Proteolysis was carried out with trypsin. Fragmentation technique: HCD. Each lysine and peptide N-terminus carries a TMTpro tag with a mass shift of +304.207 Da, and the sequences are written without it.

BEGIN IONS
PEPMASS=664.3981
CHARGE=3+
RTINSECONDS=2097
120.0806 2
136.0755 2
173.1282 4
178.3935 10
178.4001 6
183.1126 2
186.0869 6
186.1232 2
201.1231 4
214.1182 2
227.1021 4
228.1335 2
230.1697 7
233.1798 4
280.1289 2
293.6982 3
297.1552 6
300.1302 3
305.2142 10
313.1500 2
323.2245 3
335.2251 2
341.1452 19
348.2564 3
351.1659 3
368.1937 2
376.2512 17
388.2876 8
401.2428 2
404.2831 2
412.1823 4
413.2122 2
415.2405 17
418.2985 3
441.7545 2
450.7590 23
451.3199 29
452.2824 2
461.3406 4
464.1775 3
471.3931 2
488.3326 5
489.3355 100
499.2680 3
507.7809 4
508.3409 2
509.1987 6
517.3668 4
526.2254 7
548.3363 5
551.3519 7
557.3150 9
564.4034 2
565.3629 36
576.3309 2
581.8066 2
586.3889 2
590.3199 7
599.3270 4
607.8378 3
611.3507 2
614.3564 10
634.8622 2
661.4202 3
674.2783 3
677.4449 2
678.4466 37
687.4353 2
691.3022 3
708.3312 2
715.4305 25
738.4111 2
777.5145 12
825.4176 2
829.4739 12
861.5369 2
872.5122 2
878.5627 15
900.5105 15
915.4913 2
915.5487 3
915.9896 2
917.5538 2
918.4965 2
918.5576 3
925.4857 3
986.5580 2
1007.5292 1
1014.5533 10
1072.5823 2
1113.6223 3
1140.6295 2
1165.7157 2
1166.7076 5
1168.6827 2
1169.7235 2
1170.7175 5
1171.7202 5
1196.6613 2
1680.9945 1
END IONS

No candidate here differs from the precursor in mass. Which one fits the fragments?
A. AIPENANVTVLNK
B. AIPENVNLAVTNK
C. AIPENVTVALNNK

(A)

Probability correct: 99%
Labelled peaks: 451.3199 is y(1) | 565.3629 is y(2) | 678.4466 is y(3) | 777.5145 is y(4) | 878.5627 is y(5) | 376.2512 is b(1) | 489.3355 is b(2) | 586.3889 is b(3) | 715.4305 is b(4) | 829.4739 is b(5) | 900.5105 is b(6) | 1014.5533 is b(7) | 1113.6223 is b(8) | 548.3363 is y(2)-NH3 | 661.4202 is y(3)-NH3 | 861.5369 is y(5)-NH3 | 1196.6613 is b(9)-H2O | 348.2564 is a(1) | 461.3406 is a(2) | 687.4353 is a(4) | 872.5122 is a(6) | 986.5580 is a(7) | 173.1282 is int. VT-CO | 183.1126 is int. VT-H2O | 186.0869 is int. NA | 186.1232 is int. NV-CO | 201.1231 is int. VT | 214.1182 is int. NV | 227.1021 is int. PE | 228.1335 is int. LN | 300.1302 is int. NAN | 341.1452 is int. PEN | 412.1823 is int. PENA | 526.2254 is int. PENAN | 305.2142 is cleaved tag